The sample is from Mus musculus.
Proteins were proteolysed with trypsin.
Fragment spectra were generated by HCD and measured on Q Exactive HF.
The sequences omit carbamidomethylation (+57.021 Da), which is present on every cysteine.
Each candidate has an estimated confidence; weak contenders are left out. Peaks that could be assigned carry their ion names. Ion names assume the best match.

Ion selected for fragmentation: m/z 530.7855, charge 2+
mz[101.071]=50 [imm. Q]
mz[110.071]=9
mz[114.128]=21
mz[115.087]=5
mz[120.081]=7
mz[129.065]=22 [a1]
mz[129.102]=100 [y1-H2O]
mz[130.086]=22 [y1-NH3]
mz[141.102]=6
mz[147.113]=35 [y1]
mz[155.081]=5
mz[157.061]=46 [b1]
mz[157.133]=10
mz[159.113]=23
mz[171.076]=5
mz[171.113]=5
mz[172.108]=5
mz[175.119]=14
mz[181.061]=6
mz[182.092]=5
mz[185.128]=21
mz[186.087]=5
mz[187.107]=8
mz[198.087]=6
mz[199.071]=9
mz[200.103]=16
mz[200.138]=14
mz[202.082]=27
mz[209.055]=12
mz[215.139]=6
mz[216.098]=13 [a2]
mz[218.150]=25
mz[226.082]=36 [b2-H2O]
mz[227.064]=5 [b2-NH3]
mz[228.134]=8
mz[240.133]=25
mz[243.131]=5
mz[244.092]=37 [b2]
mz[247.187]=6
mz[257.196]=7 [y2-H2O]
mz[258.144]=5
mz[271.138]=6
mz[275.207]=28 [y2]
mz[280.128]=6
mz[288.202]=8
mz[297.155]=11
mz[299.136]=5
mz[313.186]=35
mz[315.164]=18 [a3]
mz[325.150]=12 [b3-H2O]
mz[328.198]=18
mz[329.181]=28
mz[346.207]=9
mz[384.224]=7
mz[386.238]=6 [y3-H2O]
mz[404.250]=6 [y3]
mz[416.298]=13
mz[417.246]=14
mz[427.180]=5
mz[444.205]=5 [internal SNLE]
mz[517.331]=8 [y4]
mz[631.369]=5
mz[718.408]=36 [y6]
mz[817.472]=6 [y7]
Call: [+27.9949]-QSVSNLEKK
Probability correct: 70%
Lower-ranked matches: QS[+27.9949]VSNLEKK (confidence 20%)
Too few site-determining ions to place the modification firmly.
Protein match: Myosin-9 (Myh9, Q8VDD5) | Position in protein: 1434-1442 | Protein's organism: Mus musculus